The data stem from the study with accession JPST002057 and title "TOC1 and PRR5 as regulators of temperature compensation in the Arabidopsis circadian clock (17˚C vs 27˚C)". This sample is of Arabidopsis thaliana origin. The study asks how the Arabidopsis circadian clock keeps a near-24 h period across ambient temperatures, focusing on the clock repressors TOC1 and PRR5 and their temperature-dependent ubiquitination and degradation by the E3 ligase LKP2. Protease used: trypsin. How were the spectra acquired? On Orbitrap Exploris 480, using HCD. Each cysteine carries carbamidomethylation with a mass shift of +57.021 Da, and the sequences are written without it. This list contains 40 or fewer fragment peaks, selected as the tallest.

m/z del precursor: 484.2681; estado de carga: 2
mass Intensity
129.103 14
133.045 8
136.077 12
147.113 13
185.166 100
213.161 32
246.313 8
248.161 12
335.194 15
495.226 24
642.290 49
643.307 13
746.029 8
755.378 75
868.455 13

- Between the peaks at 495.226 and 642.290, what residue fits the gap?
  Between the peaks lies a gap of 147.064, matching phenylalanine (F), for which the residue mass is 147.068.

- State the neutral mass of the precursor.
  By the relation M = (m/z − 1.00728) × 2, M is 966.522 Da.

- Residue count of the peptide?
  8 amino acid residues.

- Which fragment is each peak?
  147.113 y(1) +K, 248.161 y(2) +T, 335.194 y(3) +S, 495.226 y(4) +C, 642.290 y(5) +F, 755.378 y(6) +I, 868.455 y(7) +I, 213.161 b(2) +VI, 129.103 y(1)-H2O, 185.166 a(2), 133.045 imm. C(cam)

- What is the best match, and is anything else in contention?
  1. VIIFCSTK, 0.99

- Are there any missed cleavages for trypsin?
  None.